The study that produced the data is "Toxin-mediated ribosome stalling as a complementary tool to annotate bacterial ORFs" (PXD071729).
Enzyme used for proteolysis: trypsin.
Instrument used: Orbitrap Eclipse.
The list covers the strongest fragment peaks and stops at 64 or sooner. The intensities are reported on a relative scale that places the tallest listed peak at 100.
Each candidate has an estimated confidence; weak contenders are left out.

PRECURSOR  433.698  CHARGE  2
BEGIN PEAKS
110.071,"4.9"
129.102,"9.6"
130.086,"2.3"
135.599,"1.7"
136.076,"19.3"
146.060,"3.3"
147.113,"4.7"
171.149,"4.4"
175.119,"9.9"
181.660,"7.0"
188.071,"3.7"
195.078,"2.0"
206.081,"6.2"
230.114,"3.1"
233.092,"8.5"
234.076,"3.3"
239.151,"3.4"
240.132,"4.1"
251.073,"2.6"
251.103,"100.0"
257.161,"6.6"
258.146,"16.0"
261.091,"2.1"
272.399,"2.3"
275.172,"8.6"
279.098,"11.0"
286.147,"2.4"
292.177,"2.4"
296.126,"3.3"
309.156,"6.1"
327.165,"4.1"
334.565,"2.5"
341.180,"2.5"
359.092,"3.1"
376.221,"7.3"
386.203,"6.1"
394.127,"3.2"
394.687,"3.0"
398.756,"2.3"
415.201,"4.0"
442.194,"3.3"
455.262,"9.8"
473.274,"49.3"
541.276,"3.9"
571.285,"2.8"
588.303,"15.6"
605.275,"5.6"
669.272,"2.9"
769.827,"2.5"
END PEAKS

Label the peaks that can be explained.
y1 = 147.113 | y2 = 275.172 | y3 = 376.221 | y4 = 473.274 | y5 = 588.303 | b2 = 279.098 | b3 = 394.127 | y1-H2O = 129.102 | y1-NH3 = 130.086 | y2-H2O = 257.161 | y2-NH3 = 258.146 | y4-H2O = 455.262 | b2-H2O = 261.091 | a2 = 251.103 | int TQ = 230.114 | int PTQ-H2O = 309.156 | int PTQ = 327.165 | int DPTQ = 442.194 | imm(Y) = 136.076

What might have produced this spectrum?
DYDPTQK, confident, 99%